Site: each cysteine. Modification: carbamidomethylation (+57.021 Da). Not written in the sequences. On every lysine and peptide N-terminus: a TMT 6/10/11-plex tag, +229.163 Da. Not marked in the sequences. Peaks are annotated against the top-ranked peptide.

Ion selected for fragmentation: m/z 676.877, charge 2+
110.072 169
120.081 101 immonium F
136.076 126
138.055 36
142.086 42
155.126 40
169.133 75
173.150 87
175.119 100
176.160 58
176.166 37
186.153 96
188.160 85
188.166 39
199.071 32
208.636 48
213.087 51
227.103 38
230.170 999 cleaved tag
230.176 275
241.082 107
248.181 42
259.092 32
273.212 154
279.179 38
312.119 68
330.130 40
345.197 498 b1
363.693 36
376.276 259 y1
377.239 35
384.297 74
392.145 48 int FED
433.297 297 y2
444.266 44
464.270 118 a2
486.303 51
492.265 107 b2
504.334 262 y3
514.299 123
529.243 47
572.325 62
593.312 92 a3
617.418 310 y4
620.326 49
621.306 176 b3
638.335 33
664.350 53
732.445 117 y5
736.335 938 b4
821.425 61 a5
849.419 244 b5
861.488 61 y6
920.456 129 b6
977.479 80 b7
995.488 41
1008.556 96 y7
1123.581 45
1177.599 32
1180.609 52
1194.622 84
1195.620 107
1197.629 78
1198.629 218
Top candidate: DFEDLAGK
Estimated probability: 0.99
Modified residues: only the fixed ones; Elemental formula: C55[13C]8H99N11[15N]2O19; Matched intensity: 61%; Backbone bonds with an ion: 7 of 7; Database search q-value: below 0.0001; Protein match: tRNA (guanine(6)-N(2))-methyltransferase THUMP3 (THUMPD3, Q9BV44); Position in protein: 116-123; Measured neutral mass: 1351.739 Da; Order not fixed by the main ion series: none

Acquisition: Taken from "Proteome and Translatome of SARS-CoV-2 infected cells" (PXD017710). The sample material stems from Homo sapiens. enzyme=trypsin. MS/MS on Q Exactive HF, fragmentation by HCD.